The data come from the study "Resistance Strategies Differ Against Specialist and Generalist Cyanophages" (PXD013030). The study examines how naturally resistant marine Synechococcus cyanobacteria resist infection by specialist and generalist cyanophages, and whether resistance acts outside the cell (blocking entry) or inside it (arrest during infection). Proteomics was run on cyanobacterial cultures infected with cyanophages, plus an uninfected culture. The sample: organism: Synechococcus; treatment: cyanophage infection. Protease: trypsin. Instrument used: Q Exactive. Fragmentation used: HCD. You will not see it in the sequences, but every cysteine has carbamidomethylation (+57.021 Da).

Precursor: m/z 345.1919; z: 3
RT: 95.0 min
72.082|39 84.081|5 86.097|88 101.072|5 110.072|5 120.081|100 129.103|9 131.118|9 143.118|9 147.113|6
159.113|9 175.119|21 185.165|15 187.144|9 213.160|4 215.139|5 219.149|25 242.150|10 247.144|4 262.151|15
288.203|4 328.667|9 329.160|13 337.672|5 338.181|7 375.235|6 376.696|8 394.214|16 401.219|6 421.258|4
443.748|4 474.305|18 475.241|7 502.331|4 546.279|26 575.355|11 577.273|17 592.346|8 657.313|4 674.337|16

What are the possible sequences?
FVLQAHYR
Estimated probability: 99%

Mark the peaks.
72.082 immonium V, 86.097 immonium L/I, 101.072 immonium Q, 110.072 immonium H, 120.081 immonium F, 175.119 y1, 185.165 int VL-CO, 213.160 int VL, 219.149 a2, 242.150 int LQ, 247.144 b2, 329.160 y5-NH3 2+, 337.672 y5 2+, 338.181 y2, 394.214 y6 2+, 443.748 y7 2+, 475.241 y3, 546.279 y4, 657.313 y5-NH3, 674.337 y5

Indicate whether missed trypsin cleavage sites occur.
There are none.

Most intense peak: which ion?
The m/z 120.081 peak is immonium F, meaning the immonium ion of phenylalanine.